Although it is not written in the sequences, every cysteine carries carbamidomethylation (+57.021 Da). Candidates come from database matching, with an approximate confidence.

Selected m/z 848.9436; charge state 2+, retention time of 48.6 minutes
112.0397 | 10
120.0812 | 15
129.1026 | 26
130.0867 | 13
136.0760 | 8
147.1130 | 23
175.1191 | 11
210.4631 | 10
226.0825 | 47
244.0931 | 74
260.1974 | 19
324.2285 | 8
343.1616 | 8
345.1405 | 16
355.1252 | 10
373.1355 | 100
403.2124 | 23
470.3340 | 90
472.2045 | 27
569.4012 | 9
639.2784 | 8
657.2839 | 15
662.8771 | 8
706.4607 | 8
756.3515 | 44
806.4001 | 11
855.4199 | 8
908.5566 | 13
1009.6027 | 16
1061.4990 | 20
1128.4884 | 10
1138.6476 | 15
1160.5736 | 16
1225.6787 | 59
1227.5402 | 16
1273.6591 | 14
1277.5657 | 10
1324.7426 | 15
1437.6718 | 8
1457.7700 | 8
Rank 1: [+42.0106]-SNEVSETTTHVPLLK (confident, 99%)
Mods: acetylation on the N-terminus
Elemental formula: C73H121N19O27
Share of listed intensity explained: 73%
Backbone bonds with an ion: 11 of 14
Protein match: Endothelin-converting enzyme 1-like (LOC116297527, A0A6P8I268)
Protein positions: 2-16
Measured neutral mass: 1695.873 Da
Order not shown by the fragments: S1-N2, P12-L13
Identified fragments:
373.1355: b(3)
470.3340: y(4)
244.0931: b(2)
1225.6787: y(11)
226.0825: b(2)-H2O
472.2045: b(4)
129.1026: y(1)-H2O
147.1130: y(1)
260.1974: y(2)
1227.5402: b(11)
1009.6027: y(9)
345.1405: a(3)
1324.7426: y(12)
1138.6476: y(10)
908.5566: y(8)
130.0867: y(1)-NH3
355.1252: b(3)-H2O
1128.4884: b(10)
569.4012: y(5)
324.2285: int. PLL
343.1616: int. NEV
662.8771: y(12)^2
706.4607: y(6)

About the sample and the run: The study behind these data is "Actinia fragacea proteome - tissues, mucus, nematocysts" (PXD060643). The sample is from Actinia fragacea. Sample conditions: extract: SDT buffer protein extract, trypsin digest. The protease used was trypsin. The peptide ions were fragmented by HCD; the mass spectrometer was Q Exactive HF.